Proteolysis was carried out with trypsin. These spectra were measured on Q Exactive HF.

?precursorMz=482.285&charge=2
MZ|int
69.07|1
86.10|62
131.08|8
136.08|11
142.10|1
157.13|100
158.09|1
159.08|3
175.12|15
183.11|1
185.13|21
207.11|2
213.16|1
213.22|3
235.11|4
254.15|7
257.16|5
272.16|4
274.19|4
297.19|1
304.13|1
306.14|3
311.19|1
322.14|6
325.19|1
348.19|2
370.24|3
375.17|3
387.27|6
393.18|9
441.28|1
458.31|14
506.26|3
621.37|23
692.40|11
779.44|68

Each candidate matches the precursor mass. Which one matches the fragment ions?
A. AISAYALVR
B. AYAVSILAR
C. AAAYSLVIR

AISAYALVR, listed as A. Matching b and y ions: 11 for A, 3 for B and 2 for C.

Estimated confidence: 99%
Peak labels:
| m/z | ion |
|---|---|
| 86.10 | imm L/I |
| 131.08 | int(SA-CO) |
| 136.08 | imm Y |
| 157.13 | a2 |
| 158.09 | y1-NH3 |
| 159.08 | int(SA) |
| 175.12 | y1 |
| 185.13 | b2 |
| 207.11 | int(AY-CO) |
| 213.16 | int(LV) |
| 235.11 | int(AY) |
| 254.15 | b3-H2O |
| 257.16 | y2-NH3 |
| 272.16 | b3 |
| 274.19 | y2 |
| 304.13 | int(SAY-H2O) |
| 306.14 | int(AYA) |
| 311.19 | y5++ |
| 322.14 | int(SAY) |
| 325.19 | b4-H2O |
| 348.19 | int(YAL) |
| 370.24 | y3-NH3 |
| 387.27 | y3 |
| 393.18 | int(SAYA) |
| 441.28 | y4-NH3 |
| 458.31 | y4 |
| 506.26 | b5 |
| 621.37 | y5 |
| 692.40 | y6 |
| 779.44 | y7 |